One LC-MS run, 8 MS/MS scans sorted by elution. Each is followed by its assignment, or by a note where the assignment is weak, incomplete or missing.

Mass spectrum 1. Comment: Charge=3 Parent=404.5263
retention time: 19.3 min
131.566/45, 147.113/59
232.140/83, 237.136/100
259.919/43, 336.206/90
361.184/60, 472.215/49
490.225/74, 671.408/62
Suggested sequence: VHVEQEEEGR, probability 95%
Peak labels:
ion	m/z
b2	237.136
b3	336.206
y2	232.140
y4	490.225
y3	361.184
y4-H2O	472.215

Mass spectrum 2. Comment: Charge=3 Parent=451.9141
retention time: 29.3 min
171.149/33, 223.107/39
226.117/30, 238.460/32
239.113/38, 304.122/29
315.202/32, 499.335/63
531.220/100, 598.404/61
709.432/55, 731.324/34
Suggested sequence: HTYEPQVVRPK, probability 90%
Peak labels:
ion	m/z
b4	531.220
y4	499.335
y5	598.404
y6-NH3	709.432
b2	239.113
internal PQ	226.117

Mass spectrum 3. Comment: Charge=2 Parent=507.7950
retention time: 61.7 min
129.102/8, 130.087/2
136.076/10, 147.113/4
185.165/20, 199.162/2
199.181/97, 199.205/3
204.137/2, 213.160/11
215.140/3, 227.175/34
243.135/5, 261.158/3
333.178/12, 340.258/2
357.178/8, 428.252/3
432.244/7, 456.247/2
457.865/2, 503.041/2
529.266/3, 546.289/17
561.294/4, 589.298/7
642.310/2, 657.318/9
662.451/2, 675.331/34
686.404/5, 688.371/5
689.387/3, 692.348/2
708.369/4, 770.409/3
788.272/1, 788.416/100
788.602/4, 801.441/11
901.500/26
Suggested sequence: LLLENVGEK, probability 98%
Peak labels:
ion	m/z
y7	788.416
a2	199.181
y6	675.331
b2	227.175
y8	901.500
y5	546.289
y3	333.178
y6-H2O	657.318
internal LEN	357.178
y1-H2O	129.102
y4	432.244
internal LE	243.135
y1	147.113
y7-H2O	770.409
internal LE-CO	215.140
y5-NH3	529.266
y1-NH3	130.087
b3	340.258
internal LENV	456.247

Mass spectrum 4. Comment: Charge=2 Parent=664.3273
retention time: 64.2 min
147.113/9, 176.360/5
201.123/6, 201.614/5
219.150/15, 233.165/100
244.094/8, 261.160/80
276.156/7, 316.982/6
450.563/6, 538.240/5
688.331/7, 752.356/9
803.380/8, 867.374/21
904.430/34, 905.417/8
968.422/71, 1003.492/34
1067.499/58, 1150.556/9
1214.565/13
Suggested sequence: IFVTDM[Oxidation]DTIEK, probability 99%
Peak labels:
ion	m/z
a2	233.165
b2	261.160
y8	968.422
y9	1067.499
y9-CH4SO	1003.492
y8-CH4SO	904.430
y7	867.374
y10	1214.565
y6	752.356
y1	147.113
y7-CH4SO	803.380
y2	276.156
internal VT	201.123

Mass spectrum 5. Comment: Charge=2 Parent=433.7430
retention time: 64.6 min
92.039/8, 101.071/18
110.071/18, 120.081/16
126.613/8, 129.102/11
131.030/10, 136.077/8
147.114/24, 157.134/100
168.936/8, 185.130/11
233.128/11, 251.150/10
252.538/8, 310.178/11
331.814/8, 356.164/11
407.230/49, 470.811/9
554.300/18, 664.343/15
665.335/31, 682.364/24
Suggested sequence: ALQFPYK, probability 90%
Peak labels:
ion	m/z
a2	157.134
y3	407.230
y5-NH3	665.335
y1	147.114
y5	682.364
y4	554.300
imm. Q	101.071
imm. F	120.081
y2	310.178
b2	185.130
y1-H2O	129.102
imm. Y	136.077

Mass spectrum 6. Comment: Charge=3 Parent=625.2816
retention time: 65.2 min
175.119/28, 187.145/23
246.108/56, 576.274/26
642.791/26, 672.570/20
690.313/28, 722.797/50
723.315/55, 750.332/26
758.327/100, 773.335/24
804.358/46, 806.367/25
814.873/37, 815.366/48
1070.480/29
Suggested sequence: unassigned

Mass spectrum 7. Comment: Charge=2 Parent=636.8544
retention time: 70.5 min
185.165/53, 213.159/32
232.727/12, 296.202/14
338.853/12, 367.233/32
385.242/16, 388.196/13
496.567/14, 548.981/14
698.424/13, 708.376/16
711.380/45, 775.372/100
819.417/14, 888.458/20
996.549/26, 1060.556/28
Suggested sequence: VITALPDM[Oxidation]LQR, probability 70%; or another sequence or form, probability 30%
Peak labels:
ion	m/z
y6	775.372
a2	185.165
y6-CH4SO	711.380
b4-H2O	367.233
b2	213.159
y9	1060.556
y9-CH4SO	996.549
y7	888.458
b4	385.242
b3-H2O	296.202
y6(2+)	388.196

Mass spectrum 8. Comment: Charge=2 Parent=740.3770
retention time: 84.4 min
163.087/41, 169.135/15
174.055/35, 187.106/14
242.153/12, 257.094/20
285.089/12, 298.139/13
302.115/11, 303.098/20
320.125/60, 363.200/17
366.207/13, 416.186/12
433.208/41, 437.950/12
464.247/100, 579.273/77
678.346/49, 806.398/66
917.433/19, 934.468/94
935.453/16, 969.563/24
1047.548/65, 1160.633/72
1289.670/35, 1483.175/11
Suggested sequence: not identified

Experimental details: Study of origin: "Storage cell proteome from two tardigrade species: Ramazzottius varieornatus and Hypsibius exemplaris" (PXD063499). Species listed for the study: Ramazzottius varieornatus and Hypsibius exemplaris. Two tardigrade species with different desiccation tolerance were compared by proteomics of their isolated storage cells, aiming to identify protein differences that could explain the tolerance disparity. Storage cells were isolated from starved adult animals of each species. Experimental condition: material: storage cells; treatment: starved 48 h. Enzymatic digestion was performed using trypsin. The measurements used Orbitrap Exploris 480 as the mass spectrometer and HCD for fragmentation.